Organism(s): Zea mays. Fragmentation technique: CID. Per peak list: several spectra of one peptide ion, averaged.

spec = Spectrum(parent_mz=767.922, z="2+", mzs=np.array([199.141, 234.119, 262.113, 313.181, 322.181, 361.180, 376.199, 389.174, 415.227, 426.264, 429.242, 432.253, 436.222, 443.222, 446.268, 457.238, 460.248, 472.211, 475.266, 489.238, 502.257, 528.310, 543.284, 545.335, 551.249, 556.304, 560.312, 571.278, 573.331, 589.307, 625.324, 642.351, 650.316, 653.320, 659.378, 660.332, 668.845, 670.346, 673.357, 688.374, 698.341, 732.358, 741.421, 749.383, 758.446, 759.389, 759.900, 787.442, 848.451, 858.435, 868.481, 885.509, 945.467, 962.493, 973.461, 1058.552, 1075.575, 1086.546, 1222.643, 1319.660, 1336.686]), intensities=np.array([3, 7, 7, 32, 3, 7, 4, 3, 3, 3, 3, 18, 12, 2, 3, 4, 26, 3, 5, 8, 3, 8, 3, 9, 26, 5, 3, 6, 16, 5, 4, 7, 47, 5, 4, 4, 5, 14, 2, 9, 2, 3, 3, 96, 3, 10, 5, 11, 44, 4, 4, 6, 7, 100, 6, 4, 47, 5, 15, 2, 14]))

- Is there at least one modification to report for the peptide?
  No, none to report.

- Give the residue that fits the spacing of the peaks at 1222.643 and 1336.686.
  The peaks are 114.043 apart, matching asparagine (N) with residue mass 114.043.

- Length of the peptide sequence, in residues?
  Residues: 13.

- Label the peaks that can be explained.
  322.181 [y2]; 436.222 [y3]; 551.249 [y4]; 650.316 [y5]; 749.383 [y6]; 848.451 [y7]; 962.493 [y8]; 1075.575 [y9]; 1222.643 [y10]; 1336.686 [y11]; 668.845 [y11²⁺]; 199.141 [b2]; 313.181 [b3]; 460.248 [b4]; 573.331 [b5]; 885.509 [b8]; 732.358 [y6-NH3]; 945.467 [y8-NH3]; 1058.552 [y9-NH3]; 1319.660 [y11-NH3]; 660.332 [y11-NH3²⁺]; 443.222 [b4-NH3]; 556.304 [b5-NH3]; 670.346 [b6-NH3]; 868.481 [b8-NH3]; 432.253 [a4]; 545.335 [a5]; 759.389 [p-NH3²⁺]; 234.119 [int(NF-CO)]; 262.113 [int(NF)]; 361.180 [int(VNF)]; 426.264 [int(LNVV)]; 489.238 [int(NFLN)]; 759.900 [p-NH3²⁺+i]

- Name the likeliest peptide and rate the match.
  VVNFLNVVVDNFR
Reliability: confident, 99%